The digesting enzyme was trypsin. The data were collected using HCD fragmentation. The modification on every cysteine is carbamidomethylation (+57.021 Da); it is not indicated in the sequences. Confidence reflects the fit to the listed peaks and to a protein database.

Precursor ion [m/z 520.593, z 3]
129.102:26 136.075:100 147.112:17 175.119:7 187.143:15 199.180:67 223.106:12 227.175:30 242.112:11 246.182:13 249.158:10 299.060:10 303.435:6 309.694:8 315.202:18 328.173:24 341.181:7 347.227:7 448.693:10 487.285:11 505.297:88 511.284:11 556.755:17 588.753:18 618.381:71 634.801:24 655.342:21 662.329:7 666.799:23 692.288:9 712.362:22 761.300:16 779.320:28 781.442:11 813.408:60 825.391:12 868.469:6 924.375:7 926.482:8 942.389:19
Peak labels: y1+ 147.112; y2+ 246.182; y3+ 347.227; y5+ 505.297; y6+ 618.381; y6++ 309.694; y7+ 781.442; y8+ 868.469; b6+ 692.288; b7+ 779.320; b8+ 942.389; b10++ 556.755; y1-H2O+ 129.102; y5-H2O+ 487.285; b3-CH4SO+ 341.181; b8-H2O+ 924.375; immonium Y 136.075
Best match: M(ox)KETADSYLGTTVK
Match confidence: confident, 99%
Chemical formula: C66H110N16O25S
Calculated mass: 1558.7549 Da
Share of listed intensity explained: 50%
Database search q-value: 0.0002